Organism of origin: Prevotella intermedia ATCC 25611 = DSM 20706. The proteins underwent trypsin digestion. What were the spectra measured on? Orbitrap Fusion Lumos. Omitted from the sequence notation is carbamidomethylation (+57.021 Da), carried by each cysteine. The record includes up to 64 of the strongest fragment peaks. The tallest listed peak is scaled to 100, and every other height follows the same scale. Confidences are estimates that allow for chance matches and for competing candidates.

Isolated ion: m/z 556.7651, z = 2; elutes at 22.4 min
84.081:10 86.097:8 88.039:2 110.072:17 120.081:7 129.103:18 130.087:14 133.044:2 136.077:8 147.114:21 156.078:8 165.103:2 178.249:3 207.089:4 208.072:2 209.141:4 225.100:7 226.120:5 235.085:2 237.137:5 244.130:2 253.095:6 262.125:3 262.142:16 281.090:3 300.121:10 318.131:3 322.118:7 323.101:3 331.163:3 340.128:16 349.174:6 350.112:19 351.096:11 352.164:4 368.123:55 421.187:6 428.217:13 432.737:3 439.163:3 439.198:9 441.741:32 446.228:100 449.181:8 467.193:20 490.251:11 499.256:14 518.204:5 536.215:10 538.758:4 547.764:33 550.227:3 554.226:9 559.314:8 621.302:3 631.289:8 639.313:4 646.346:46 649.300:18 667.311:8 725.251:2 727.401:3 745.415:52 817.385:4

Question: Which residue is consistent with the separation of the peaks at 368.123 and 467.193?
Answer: gap=99.070; residue=valine (V); residue mass=99.068

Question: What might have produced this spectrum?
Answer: DDHVSIPSDK (confidence 99%)

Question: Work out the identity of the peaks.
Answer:
84.081 → K-NH3 immonium
86.097 → L/I immonium
88.039 → a1+
110.072 → H immonium
129.103 → y1-H2O+
130.087 → y1-NH3+
147.114 → y1+
209.141 → internal-HV-CO
225.100 → internal-DH-CO
237.137 → internal-HV
244.130 → y2-H2O+
253.095 → internal-DH
262.142 → y2+
300.121 → internal-PSD
331.163 → y3-H2O+
340.128 → a3+
349.174 → y3+
350.112 → b3-H2O+
352.164 → internal-DHV
368.123 → b3+
428.217 → y4-H2O+
432.737 → y8-H2O++
439.198 → a4+
441.741 → y8++
446.228 → y4+
449.181 → b4-H2O+
467.193 → b4+
490.251 → y9-H2O++
499.256 → y9++
536.215 → b5-H2O+
547.764 → parent-H2O++
554.226 → b5+
559.314 → y5+
639.313 → a6+
646.346 → y6+
649.300 → b6-H2O+
667.311 → b6+
727.401 → y7-H2O+
745.415 → y7+

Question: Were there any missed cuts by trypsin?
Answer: The peptide contains none.